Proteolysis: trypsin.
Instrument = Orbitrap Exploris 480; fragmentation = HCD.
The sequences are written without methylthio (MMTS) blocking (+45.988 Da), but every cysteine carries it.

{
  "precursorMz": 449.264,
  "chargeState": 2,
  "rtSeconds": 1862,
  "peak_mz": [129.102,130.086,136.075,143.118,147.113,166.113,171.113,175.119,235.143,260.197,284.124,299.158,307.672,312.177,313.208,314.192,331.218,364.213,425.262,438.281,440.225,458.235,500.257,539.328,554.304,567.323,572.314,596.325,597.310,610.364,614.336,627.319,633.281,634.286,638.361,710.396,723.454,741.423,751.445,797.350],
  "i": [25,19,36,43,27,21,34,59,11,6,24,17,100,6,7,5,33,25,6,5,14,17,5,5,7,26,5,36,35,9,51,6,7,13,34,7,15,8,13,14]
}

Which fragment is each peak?
a2 143.118, b2 171.113, y1 175.119, int. PAD 284.124, y5-NH3++ 299.158, y5++ 307.672, y2-H2O 313.208, y2-NH3 314.192, y2 331.218, y6++ 364.213, int. PADR 440.225, y4-NH3 500.257, y5-H2O 596.325, y5-NH3 597.310, y5 614.336, y6-NH3 710.396

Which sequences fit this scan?
GIIPADRR
Conf.: 95%
Competing matches: n/a